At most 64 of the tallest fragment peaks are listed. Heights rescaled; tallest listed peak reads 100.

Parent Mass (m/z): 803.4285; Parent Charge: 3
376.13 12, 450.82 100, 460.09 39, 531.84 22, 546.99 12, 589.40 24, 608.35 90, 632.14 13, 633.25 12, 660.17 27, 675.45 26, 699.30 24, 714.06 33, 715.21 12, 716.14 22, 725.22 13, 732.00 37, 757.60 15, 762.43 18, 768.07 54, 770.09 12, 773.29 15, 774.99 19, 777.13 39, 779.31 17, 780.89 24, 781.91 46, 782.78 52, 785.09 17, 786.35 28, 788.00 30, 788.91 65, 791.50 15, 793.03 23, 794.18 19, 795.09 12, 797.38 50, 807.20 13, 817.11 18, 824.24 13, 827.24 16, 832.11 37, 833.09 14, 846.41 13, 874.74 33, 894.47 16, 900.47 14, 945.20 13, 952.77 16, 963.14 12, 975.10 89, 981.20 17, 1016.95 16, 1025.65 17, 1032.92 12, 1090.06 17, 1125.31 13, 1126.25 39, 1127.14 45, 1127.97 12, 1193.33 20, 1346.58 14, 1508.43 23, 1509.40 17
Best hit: (tmt)-DDSIFSSPDVTDIAPSRK(tmt) 99%
PTMs: a TMT 6/10/11-plex tag on the N-terminus and a TMT 6/10/11-plex tag on K18 | Error: +0.0 ppm | Share of listed intensity explained: 42% | Bonds covered: 11 of 17 | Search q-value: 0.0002 | From protein: DNA repair protein XRCC4 (Xrcc4, Q924T3) | Protein positions: 248-265 | Protein's organism: Mus musculus | Observed mass: 2407.264 Da | Residues the ladder does not order: P8-D9, V10-D12, I13-A14, P15-R17
Fragment assignments: 376.13 [y1], 716.14 [y4], 900.47 [y6], 450.82 [y6++], 608.35 [y9++], 714.06 [y11++], 874.74 [y14++], 975.10 [y16++], 1032.92 [y17++], 460.09 [b2], 546.99 [b3], 660.17 [b4], 807.20 [b5], 894.47 [b6], 981.20 [b7], 1193.33 [b9], 1508.43 [b12], 1016.95 [b17++], 699.30 [y4-NH3], 779.31 [a5], 797.38 [precursor-H2O+++], 1509.40 [b12 13C]

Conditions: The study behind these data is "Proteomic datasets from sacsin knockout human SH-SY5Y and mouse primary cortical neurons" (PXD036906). The sample analysed here came from Mus musculus. Cleavage enzyme: trypsin. Fragment ions were generated by CID. Expect fragment mass errors of up to 0.5 m/z.